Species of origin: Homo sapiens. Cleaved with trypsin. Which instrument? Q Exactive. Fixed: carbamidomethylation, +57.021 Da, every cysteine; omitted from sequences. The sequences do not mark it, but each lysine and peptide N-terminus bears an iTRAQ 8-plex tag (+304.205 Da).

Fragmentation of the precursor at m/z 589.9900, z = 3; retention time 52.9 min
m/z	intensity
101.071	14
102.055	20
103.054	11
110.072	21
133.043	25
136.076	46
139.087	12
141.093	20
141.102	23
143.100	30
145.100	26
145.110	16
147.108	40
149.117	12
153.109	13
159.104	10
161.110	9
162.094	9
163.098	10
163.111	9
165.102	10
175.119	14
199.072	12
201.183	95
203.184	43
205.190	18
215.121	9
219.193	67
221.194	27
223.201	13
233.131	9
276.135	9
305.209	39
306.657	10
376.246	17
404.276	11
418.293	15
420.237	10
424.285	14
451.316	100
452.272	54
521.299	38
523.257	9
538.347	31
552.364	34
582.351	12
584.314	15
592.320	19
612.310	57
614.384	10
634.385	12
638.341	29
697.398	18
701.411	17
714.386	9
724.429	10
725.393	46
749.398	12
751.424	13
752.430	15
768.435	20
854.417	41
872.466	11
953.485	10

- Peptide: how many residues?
  9 amino acid residues.

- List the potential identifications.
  {"FCLFQSETK": 0.99}

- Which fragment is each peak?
  y1 451.32; y2 552.36; y4 768.44; b2 612.31; b3 725.39; b4 872.47; a1 424.29; a3 697.40; precursor-NH3+++ 584.31; Imm-Q 101.07; Imm-E 102.06; Imm-C(cam) 133.04; whole tag 305.21